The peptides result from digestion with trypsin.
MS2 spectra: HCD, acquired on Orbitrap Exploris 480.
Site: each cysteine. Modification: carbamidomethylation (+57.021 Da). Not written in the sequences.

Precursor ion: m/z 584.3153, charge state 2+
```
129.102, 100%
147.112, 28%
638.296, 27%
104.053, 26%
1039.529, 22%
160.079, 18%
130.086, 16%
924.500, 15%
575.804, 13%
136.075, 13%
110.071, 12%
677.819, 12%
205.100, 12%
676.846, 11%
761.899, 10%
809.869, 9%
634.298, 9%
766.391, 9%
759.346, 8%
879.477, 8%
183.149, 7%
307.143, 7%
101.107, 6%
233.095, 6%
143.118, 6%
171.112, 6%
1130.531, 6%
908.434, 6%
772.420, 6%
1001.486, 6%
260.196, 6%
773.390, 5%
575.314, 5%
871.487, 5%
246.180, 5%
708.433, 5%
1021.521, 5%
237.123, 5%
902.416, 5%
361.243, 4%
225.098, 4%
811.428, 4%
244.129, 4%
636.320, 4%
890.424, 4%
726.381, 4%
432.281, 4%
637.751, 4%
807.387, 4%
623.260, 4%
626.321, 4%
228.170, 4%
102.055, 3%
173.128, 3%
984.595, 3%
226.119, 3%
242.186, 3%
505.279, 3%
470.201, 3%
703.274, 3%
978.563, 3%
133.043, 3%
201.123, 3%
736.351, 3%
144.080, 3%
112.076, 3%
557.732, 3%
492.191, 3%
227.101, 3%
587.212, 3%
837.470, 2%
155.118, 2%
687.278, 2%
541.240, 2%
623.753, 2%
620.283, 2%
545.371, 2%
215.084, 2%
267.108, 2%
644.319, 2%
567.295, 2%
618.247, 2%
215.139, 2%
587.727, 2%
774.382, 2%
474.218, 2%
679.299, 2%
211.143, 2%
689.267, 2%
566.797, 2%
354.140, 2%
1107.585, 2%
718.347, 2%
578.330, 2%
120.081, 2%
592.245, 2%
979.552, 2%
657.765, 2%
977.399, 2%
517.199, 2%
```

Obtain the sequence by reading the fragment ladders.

Precursor (2+) at m/z 584.3153: neutral mass 1166.616 Da.

With water plus a proton (19.018) as the starting point, the y ladder from the C-terminus reads:
y1 147.112: +128.094 = K
y2 260.196: +113.084 = L/I
y3 361.243: +101.047 = T
y4 432.281: +71.038 = A
y6 708.433: +276.152 = a gap that fits L/I + Y (order open)
y7 837.470: +129.037 = E
y8 924.500: +87.030 = S
y9 1039.529: +115.029 = D
Between the last y ion and the whole peptide (MH+): 128.09 = K

b series, N-terminal residue first, counted from a proton (1.007):
b2 244.129: +243.122 = a gap that fits D + K, or R + S (order open)
b ion 623.260: +379.131 = an unresolved gap
b ion 736.351: +113.091 = L/I
b ion 807.387: +71.036 = A
b ion 908.434: +101.047 = T
b ion 1021.521: +113.087 = L/I
Going from the last b ion to the whole peptide (MH+ minus water): 128.09 = K

Between the cleavages of b 623.260 and y 708.433, by the precursor mass: 163.06 = Y

Spectrum assigned to KDSEYLATLK (calc. 1166.618 Da). The steps do not tell L from I, so the letters chosen there are not shown by the ladders.

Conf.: 0.99
Matched peaks:
m/z 101.107: a1
m/z 102.055: Imm-E
m/z 129.102: y1-18
m/z 130.086: y1-17
m/z 136.075: Imm-Y
m/z 147.112: y1
m/z 226.119: b2-18
m/z 227.101: b2-17
m/z 242.186: y2-18
m/z 244.129: b2
m/z 260.196: y2
m/z 361.243: y3
m/z 432.281: y4
m/z 575.314: parent-18^2+
m/z 575.804: parent-17^2+
m/z 623.260: b5
m/z 708.433: y6
m/z 736.351: b6
m/z 807.387: b7
m/z 837.470: y7
m/z 890.424: b8-18
m/z 908.434: b8
m/z 924.500: y8
m/z 1021.521: b9
m/z 1039.529: y9
Another precursor seems to contribute: KVAVTGSEVLKPAYCK (3+, m/z 583.99): b2 228.170, y2 307.143, y4 541.240, y5 638.296, y6 766.391, b8 772.420, b9 871.487, y7 879.477, y9 1107.585